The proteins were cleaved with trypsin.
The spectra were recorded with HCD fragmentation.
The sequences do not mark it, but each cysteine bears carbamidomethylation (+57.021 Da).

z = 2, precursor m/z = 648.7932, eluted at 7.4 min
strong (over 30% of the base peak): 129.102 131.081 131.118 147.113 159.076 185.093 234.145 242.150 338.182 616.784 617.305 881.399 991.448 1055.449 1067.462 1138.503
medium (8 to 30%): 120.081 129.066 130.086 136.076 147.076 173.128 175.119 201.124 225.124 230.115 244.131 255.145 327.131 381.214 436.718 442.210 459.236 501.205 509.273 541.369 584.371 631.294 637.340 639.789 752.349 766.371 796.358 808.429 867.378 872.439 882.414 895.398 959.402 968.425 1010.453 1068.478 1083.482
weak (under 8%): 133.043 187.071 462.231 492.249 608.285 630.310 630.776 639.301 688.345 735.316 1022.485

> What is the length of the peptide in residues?
Peptide length = 12 residues.

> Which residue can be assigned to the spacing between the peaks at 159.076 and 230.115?
It works out to 71.039, which fits alanine (A) (residue mass 71.037).

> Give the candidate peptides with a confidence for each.
SAAGEDEQQFSK
Conf.: very likely

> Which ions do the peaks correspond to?
120.081 immonium F, 129.066 AG internal, 129.102 y1-H2O, 130.086 y1-NH3, 131.081 a2, 147.113 y1, 159.076 b2, 187.071 GE internal, 230.115 b3, 234.145 y2, 381.214 y3, 492.249 y4-NH3, 509.273 y4, 637.340 y5, 639.789 precursor-H2O^2, 766.371 y6, 881.399 y7, 1010.453 y8, 1067.462 y9, 1138.503 y10